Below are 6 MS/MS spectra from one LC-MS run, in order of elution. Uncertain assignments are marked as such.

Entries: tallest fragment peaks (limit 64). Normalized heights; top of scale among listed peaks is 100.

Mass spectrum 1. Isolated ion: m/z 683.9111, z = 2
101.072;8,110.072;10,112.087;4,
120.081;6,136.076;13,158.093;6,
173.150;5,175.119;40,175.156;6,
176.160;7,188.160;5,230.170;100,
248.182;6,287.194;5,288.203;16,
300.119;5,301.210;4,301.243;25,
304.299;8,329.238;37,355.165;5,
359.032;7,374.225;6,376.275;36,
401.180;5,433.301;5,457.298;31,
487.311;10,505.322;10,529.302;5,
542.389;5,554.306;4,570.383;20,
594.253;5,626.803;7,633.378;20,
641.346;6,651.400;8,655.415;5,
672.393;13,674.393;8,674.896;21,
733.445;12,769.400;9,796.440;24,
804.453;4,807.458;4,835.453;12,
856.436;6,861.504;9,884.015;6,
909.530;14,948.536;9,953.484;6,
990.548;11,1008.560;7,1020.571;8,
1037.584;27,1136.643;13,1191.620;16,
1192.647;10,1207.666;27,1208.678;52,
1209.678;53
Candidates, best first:
#1 [TMT6plex]-VQLYQEK[TMT6plex] at M+1, 99%
Order taken from the database: none
Annotated peaks: y1 (376.275), y2 (505.322), y3 (633.378), y4 (796.440), y5 (909.530), y6 (1037.584), b1 (329.238), b2 (457.298), b3 (570.383), b4 (733.445), b5 (861.504), b6 (990.548), y2-H2O (487.311), a1 (301.243), a3 (542.389), precursor-NH3++ (674.896), Q immonium (101.072), Y immonium (136.076), cleaved tag (230.170)

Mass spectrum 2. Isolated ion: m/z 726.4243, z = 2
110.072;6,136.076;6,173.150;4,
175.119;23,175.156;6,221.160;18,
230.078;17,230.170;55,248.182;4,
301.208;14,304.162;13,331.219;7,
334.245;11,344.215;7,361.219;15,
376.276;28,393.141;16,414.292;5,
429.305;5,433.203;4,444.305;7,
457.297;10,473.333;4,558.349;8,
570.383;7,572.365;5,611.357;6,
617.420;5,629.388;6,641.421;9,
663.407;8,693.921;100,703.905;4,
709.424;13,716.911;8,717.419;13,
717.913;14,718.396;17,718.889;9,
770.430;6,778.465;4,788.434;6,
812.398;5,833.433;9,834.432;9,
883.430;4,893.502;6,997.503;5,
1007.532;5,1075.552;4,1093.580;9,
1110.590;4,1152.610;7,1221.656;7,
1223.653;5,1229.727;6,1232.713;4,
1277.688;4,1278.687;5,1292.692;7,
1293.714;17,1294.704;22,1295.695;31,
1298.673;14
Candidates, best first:
#1 [TMT6plex]-TLNTEGMVK[TMT6plex] at M+1, 55%
Annotated peaks: y1 (376.276), y4 (663.407), y6 (893.502), y7 (1007.532), b1 (331.219), b2 (444.305), b3 (558.349), b5 (788.434), b8 (1075.552), b5-H2O (770.430), precursor-H2O++ (716.911), precursor-NH3++ (717.419), cleaved tag (230.170)

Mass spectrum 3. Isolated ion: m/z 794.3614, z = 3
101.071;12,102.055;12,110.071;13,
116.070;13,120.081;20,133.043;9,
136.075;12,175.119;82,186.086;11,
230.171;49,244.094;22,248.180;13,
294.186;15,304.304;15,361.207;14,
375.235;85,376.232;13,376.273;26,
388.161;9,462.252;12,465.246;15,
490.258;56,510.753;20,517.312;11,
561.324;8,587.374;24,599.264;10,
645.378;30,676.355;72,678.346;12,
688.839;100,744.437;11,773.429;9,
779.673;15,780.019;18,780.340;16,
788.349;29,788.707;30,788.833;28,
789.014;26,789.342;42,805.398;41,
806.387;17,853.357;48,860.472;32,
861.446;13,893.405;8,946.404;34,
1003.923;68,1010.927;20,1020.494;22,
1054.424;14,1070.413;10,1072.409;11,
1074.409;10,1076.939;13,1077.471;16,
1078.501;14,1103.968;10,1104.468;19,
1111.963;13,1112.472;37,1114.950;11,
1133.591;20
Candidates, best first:
#1 [TMT6plex]-MTVDESGQLVSC[Carbamidomethyl]SMDDTVR plus a sodium ion in place of a proton (+21.982 Da), site not determined, 40%
Annotated peaks: y1 (175.119), y3 (375.235), y4 (490.258), y14++ (788.833), y15++ (853.357), y18++ (1010.927), b1 (361.207), b2 (462.252), b3 (561.324), b4 (676.355), b5 (805.398), y9-H2O (1074.409), y14-NH3++ (780.340), precursor-H2O+++ (788.349), Q immonium (101.071), E immonium (102.055), C(cam) immonium (133.043), cleaved tag (230.171)

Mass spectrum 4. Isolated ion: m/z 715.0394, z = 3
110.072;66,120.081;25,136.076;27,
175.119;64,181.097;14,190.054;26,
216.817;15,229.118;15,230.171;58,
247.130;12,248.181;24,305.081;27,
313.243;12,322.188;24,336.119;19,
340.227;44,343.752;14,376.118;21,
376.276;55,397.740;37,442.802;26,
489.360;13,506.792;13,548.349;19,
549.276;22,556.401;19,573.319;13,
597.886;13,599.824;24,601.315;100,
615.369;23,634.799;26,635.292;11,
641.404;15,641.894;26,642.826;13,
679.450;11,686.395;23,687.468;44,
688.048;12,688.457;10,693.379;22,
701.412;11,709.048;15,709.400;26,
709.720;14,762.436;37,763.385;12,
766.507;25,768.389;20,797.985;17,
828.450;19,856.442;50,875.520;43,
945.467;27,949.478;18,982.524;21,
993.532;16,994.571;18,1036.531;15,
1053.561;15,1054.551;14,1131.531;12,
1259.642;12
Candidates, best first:
#1 [TMT6plex]-GTINFLHADC[Trioxidation]DK[TMT6plex]FR, 90%
Order taken from the database: G1-N4, A8-D9
Annotated peaks: y1 (175.119), y2 (322.188), y3 (679.450), y3++ (340.227), y4++ (397.740), y5 (945.467), y7 (1131.531), y8++ (634.799), b4 (615.369), b5 (762.436), b6 (875.520), b7++ (506.792), b9++ (599.824), b7-H2O (994.571), H immonium (110.072), F immonium (120.081), cleaved tag (230.171)

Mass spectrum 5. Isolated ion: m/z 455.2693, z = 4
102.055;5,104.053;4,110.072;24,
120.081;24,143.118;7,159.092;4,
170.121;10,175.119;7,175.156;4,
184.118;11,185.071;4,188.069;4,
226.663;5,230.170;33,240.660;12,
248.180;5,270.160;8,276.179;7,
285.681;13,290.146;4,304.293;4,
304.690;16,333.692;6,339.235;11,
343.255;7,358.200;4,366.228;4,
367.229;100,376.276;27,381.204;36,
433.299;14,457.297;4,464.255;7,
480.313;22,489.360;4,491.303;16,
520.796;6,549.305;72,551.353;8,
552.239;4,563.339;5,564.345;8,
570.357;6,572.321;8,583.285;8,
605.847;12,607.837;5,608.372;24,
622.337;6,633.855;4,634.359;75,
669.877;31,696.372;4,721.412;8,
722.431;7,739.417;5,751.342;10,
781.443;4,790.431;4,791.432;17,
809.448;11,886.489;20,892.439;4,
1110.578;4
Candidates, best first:
#1 [TMT6plex]-HLAGLGLTEAIDK[TMT6plex] with a sodium ion in place of a proton (+21.982 Da); the site is not settled, 90%
Annotated peaks: y1 (376.276), y2 (491.303), y6++ (464.255), y7++ (520.796), y8++ (549.305), y9++ (605.847), y10++ (634.359), y11++ (669.877), b1 (367.229), b1++ (184.118), b2 (480.313), b2++ (240.660), b3 (551.353), b3++ (276.179), b4 (608.372), b4++ (304.690), b9++ (572.321), b10++ (607.837), a1 (339.235), H immonium (110.072), cleaved tag (230.170)

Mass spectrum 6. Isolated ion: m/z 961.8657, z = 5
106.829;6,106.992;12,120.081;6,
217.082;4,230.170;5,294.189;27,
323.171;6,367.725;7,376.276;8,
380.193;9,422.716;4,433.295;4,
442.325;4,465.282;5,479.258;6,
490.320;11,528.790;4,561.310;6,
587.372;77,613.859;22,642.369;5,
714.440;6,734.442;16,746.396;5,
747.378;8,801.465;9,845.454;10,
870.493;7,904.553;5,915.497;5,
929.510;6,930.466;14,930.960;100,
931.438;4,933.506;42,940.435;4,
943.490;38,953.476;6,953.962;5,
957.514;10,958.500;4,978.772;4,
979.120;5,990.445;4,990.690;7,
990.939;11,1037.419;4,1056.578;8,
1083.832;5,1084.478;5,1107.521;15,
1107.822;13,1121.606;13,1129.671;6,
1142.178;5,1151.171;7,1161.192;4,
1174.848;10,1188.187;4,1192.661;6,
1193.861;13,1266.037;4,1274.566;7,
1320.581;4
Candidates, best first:
#1 [TMT6plex]-TGASEAVPS[Phospho]EGK[TMT6plex]GELEHSQQEEDGEEAMAGPPQGLFPGGK[TMT6plex], 40%
#2 [TMT6plex]-TGASEAVPSEGK[TMT6plex]GELEHS[Phospho]QQEEDGEEAMAGPPQGLFPGGK[TMT6plex], 35%
Annotated peaks, assuming the first: y1 (376.276), y2 (433.295), y3 (490.320), y4 (587.372), y4++ (294.189), y5 (734.442), y5++ (367.725), y7 (904.553), y9 (1129.671), y10++ (613.859), y11++ (642.369), b6 (746.396), b7 (845.454), b22+++ (940.435), b23+++ (978.772), b26+++ (1083.832), b27+++ (1107.521), b28+++ (1151.171), b29+++ (1174.848), b30+++ (1193.861), int. PPQ (323.171), int. LEH (380.193), F immonium (120.081), cleaved tag (230.170)

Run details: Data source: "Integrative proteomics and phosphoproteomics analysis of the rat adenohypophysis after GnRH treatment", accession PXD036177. The analysed material came from Rattus norvegicus. The sample: material: adenohypophysis; multiplexed conditions: negative control and GnRH (gonadorelin) treated. Enzymatic digestion was performed using trypsin. The fragmentation method was HCD, and the measurements were made on Q Exactive HF.